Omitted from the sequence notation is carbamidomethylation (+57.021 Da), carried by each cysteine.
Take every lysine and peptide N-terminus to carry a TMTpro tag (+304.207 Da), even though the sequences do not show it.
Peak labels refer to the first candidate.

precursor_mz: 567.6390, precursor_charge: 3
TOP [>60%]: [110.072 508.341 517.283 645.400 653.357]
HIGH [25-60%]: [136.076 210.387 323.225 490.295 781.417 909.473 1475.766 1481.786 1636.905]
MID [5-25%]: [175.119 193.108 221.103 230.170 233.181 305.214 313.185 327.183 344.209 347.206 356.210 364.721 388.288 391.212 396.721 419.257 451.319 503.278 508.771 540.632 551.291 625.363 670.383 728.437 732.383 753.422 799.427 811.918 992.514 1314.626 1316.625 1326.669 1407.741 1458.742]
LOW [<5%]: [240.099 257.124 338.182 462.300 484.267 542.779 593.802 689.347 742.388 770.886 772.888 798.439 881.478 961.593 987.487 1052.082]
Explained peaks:
110.072: immonium H
136.076: immonium Y
257.124: QQ internal
305.214: cleaved tag
364.721: y4-CH4SO++
396.721: y4++
419.257: b1
451.319: y1
462.300: a2
490.295: b2
508.341: y2
625.363: a3
645.400: y3
653.357: b3
728.437: y4-CH4SO
753.422: a4
781.417: b4
881.478: a5
909.473: b5
992.514: b6-CH4SO
Leading candidate: NAYQQM(ox)HGK
Probability correct: 99%
Share of listed intensity explained: 53% | Backbone bonds with an ion: 8 of 8 | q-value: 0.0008 | Protein match: Annexin (ANXA1, A0A9F2Q3T3) | Position in protein: 77-85 | Organism: Python bivittatus | Order not shown by the fragments: none

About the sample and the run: Sample from Python bivittatus. Conditions of this sample: material: heart ventricle tissue; mixed: pooled feeding timepoints (TMT multiplex). The sample was digested using trypsin. Mass spectrometer: Q Exactive HF-X. Processing: isotope clusters collapsed and converted to charge 1; other peaks left as measured.